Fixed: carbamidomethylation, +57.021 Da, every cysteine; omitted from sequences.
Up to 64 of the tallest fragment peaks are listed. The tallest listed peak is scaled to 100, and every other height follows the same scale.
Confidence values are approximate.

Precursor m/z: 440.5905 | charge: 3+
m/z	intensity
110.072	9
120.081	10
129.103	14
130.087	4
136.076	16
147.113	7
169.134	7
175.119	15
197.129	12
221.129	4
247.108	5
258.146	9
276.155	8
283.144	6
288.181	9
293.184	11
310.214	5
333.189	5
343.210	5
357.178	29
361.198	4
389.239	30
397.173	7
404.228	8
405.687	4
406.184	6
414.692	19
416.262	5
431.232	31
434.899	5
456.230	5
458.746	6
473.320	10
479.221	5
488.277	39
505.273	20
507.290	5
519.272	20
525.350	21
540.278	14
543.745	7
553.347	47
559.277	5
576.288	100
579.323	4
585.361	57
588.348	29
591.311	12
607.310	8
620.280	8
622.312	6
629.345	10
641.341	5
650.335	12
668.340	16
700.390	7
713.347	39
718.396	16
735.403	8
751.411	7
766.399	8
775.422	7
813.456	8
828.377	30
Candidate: KKYSLDPVIEK
Match confidence: 0.99
Modifications: none
Calculated mass: 1318.7497 Da
Precursor mass error: +0.0 ppm
Share of listed intensity explained: 20%
Bonds covered: 7 of 10
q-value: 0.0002
Protein: Phosphoglycerate kinase (A6XGS2)
Residues: 109-119
Measured neutral mass: 1318.750 Da
Fragment annotation:
129.103	b2²⁺
130.087	y1-NH3
136.076	Y immonium
147.113	y1
258.146	y2-H2O
276.155	y2
293.184	y5²⁺
310.214	internal PVI
389.239	y3
507.290	b4
585.361	y5
700.390	y6
735.403	b6

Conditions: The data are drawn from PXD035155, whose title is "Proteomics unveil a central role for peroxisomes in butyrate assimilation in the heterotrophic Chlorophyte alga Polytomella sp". This one is from Polytomella sp. SAG 198.80. Experimental condition: strain: SAG 198.80; material: cells; medium: HBP medium with butyrate (1 gC/L); time: exponential growth phase. Digested with trypsin. The peptides were measured on Q Exactive HF.